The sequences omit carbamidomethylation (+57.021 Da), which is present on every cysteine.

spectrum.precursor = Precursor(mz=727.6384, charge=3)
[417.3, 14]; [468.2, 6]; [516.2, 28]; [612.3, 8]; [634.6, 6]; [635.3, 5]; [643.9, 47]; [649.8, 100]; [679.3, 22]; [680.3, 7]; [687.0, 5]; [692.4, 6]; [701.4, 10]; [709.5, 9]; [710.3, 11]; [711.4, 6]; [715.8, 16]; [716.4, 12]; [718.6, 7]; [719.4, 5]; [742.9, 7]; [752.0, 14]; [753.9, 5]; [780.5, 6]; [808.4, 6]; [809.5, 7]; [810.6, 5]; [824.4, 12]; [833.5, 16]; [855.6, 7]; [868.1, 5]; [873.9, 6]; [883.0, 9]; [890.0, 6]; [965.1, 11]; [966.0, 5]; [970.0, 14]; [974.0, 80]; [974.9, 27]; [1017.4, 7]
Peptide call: FSPDVEHDDEDDTYVNQR
Conf.: very high, 99%
Formula: C91H129N25O38; Theoretical neutral mass: 2179.8930 Da; Mass error: +0.2 ppm; Bond coverage: 9 of 17
Peak labels:
y3	417.3
y4	516.2
b11++	643.9
y16+++	649.8
y5	679.3
y5 isotope	680.3
b12++	701.4
b13++	752.0
y12++	753.9
y6	780.5
b14-H2O++	824.4
b14++	833.5
y14++	868.1
b15++	883.0
y16-H2O++	965.1
y16++	974.0
y17++	1017.4

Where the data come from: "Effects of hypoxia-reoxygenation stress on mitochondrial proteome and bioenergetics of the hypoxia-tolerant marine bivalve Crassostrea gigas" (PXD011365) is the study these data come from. Taxonomy: Magallana gigas. Experimental condition: material: gill mitochondria; extract: phosphoprotein-enriched mitochondrial proteins. Proteins were subjected to digestion with trypsin. Low-resolution MS/MS; allow 0.5 m/z on fragment masses.